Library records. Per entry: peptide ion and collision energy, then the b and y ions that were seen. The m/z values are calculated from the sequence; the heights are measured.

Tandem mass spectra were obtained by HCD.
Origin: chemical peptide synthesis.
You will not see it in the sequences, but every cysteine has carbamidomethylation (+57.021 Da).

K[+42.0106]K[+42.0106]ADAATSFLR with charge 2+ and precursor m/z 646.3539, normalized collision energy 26
175.1190	40	y1
288.2030	30	y2
341.2183	450	b2
412.2554	160	b3
435.2714	20	y3
522.3035	60	y4
527.2824	90	b4
561.3011	10	y10++
598.3195	50	b5
623.3511	110	y5
669.3566	30	b6
694.3882	120	y6
765.4254	150	y7
770.4043	10	b7
880.4523	340	y8
951.4894	999	y9
1121.5950	140	y10

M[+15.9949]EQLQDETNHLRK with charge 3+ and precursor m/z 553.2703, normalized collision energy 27
147.1128	21	y1
277.0853	298	b2
303.2139	42	y2
384.7274	106	y6++
405.1439	234	b3
416.2980	64	y3
449.2487	170	y7++
506.7621	319	y8++
518.2279	64	b4
570.7914	510	y9++
627.3335	999	y10++
646.2865	21	b5
667.3998	64	y5
691.3628	978	y11++
755.8840	340	y12++
768.4475	64	y6
897.4901	42	y7
1012.5170	64	y8
1140.5756	21	y9

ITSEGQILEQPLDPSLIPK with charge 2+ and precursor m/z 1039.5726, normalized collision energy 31
147.1128	90	y1
215.1390	90	b2
244.1656	869	y2
302.1711	20	b3
357.2496	150	y3
431.2137	60	b4
470.3337	30	y4
488.2351	30	b5
557.3657	10	y5
616.2937	310	b6
654.4185	999	y6
729.3777	230	b7
769.4454	90	y7
824.4694	40	y15++
842.4618	70	b8
882.5295	20	y8
971.5044	60	b9
979.5823	539	y9
1099.5630	70	b10
1107.6409	110	y10
1236.6835	200	y11
1349.7675	280	y12
1424.7268	20	b13
1462.8516	90	y13
1590.9102	10	y14
1647.9316	30	y15

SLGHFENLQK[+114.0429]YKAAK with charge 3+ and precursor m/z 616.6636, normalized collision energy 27
147.1128	240	y1
201.1234	250	b2
218.1499	130	y2
258.1448	50	b3
289.1870	160	y3
393.1825	40	b7++
395.2037	140	b4
411.7452	90	y6++
417.2820	100	y4
449.7245	70	b8++
475.7745	40	y7++
532.3166	100	y8++
542.2722	80	b5
580.3453	270	y5
589.3380	100	y9++
634.8228	90	b10++
653.8593	100	y10++
671.3148	120	b6
716.3544	70	b11++
727.3936	609	y11++
780.4019	40	b12++
785.3577	310	b7
795.9230	240	y12++
815.9205	240	b13++
822.4832	380	y6
824.4337	999	y13++
851.4390	320	b14++
898.4418	200	b8
950.5418	150	y7
1026.5004	140	b9
1306.7114	30	y10

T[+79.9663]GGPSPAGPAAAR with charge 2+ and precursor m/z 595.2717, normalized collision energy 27
175.1190	40	y1
239.0428	60	b2
246.1561	40	y2
296.0642	40	b3
317.1932	10	y3
355.7008	370	y8++
399.2169	50	y9++
447.7432	999	y10++
476.2540	40	y11++
485.2831	70	y5
504.7647	20	y12++
542.3045	220	y6
613.3416	60	y7
710.3944	619	y8
797.4265	70	y9
894.4792	250	y10
1008.5221	40	y12

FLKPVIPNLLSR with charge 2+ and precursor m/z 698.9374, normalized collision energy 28
261.1598	60	b2
389.2547	60	b3
486.3075	10	b4
504.8137	60	y9++
568.8611	300	y10++
585.3759	20	b5
698.4600	250	b6
699.4148	999	y6
812.4988	40	y7
911.5673	30	y8
1008.6201	899	y9
1136.7150	30	y10

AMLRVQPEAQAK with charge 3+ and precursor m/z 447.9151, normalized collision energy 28
147.1128	110	y1
203.0849	100	b2
218.1499	80	y2
236.6387	10	b4++
322.1741	130	y6++
346.2085	20	y3
350.2021	20	b6++
417.2456	120	y4
463.2498	20	b8++
472.2701	60	b4
513.7881	90	y9++
546.2882	60	y5
562.7977	30	b10++
570.3302	999	y10++
571.3384	180	b5
598.3162	20	b11++
635.8505	280	y11++
643.3409	390	y6
699.3970	110	b6
870.4680	20	y8

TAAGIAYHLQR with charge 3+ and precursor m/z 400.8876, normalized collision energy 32
173.0921	599	b2
175.1190	440	y1
244.1292	30	b3
277.1639	480	y4++
303.1775	230	y2
358.6956	240	y5++
394.2141	370	y6++
416.2616	519	y3
450.7561	100	y7++
479.2669	190	y8++
514.7855	130	y9++
550.3040	10	y10++
553.3205	799	y4
716.3839	739	y5
787.4210	999	y6
900.5050	50	y7
957.5265	90	y8

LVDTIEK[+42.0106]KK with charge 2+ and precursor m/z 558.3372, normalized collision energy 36
147.1128	60	y1
213.1598	290	b2
275.2078	160	y2
328.1867	100	b3
344.2236	30	y5++
394.7475	70	y6++
429.2344	50	b4
445.3133	270	y3
452.2609	160	y7++
501.7951	120	y8++
574.3559	290	y4
687.4399	200	y5
788.4876	310	y6
903.5146	999	y7
1002.5830	140	y8

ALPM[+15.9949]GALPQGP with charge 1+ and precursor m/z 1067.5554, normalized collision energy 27
301.1506	20	y3
398.2034	999	y4
486.2381	340	b5
511.2875	160	y5
557.2752	270	b6
639.3461	20	y7
670.3593	569	b7
767.4120	20	b8
883.4342	340	y9
895.4706	60	b9
952.4921	70	b10

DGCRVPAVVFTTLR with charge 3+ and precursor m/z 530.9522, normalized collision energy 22
175.1190	30	y1
288.2030	40	y2
294.6316	20	b5++
319.1870	150	y5++
343.1580	40	b6++
368.7213	120	y6++
378.6765	170	b7++
389.2507	150	y3
418.2554	30	y7++
428.2107	519	b8++
477.7449	320	b9++
490.2984	539	y4
502.3004	40	y9++
551.2791	60	b10++
588.2559	70	b5
601.8030	30	b11++
629.8851	10	y11++
637.3668	999	y5
709.9005	10	y12++
736.4352	390	y6
756.3458	290	b7
835.5036	60	y7
855.4141	599	b8
906.5407	20	y8
954.4825	180	b9
1003.5935	10	y9

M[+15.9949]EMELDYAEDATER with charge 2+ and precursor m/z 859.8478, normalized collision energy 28
175.1190	150	y1
277.0853	619	b2
304.1616	80	y2
405.2092	80	y3
408.1258	589	b3
476.2463	270	y4
537.1683	330	b4
591.2733	220	y5
650.2524	70	b5
720.3159	260	y6
765.2794	100	b6
791.3530	609	y7
954.4163	589	y8
999.3798	30	b8
1069.4432	999	y9
1182.5273	739	y10
1311.5699	549	y11
1442.6104	420	y12
1571.6530	50	y13

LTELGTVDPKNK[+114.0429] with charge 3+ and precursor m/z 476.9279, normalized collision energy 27
131.0815	30	y1++
215.1390	470	b2
261.1557	90	y1
300.6768	350	y4++
344.1816	180	b3
358.1903	30	y5++
375.1987	80	y2
407.7245	20	y6++
457.2657	40	b4
458.2484	110	y7++
486.7591	80	y8++
503.2936	70	y3
514.2871	30	b5
600.3464	999	y4
607.8224	40	y10++
615.3348	50	b6
658.3463	160	y11++
715.3734	240	y5
814.4418	90	y6
829.4302	20	b8
915.4894	80	y7
972.5109	160	y8
1085.5950	30	y9

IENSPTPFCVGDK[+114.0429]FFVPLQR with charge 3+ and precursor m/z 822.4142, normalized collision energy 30
175.1190	70	y1
243.1339	390	b2
257.1608	20	y4++
303.1775	40	y2
357.1768	120	b3
416.2616	20	y3
444.2089	100	b4
513.3143	999	y4
574.8324	30	y8++
612.3828	220	y5
642.3093	30	b6
759.4512	280	y6
790.4061	40	y12++
863.9403	10	y13++
906.5196	190	y7
912.4667	330	y14++
962.9905	50	y15++
1011.5169	220	y16++
1055.0330	60	y17++
1112.0544	30	y18++
1148.6575	70	y8
1176.5757	10	y19++
1263.6844	30	y9
1320.7059	140	y10
1419.7743	40	y11
1579.8049	20	y12
1823.9261	20	y14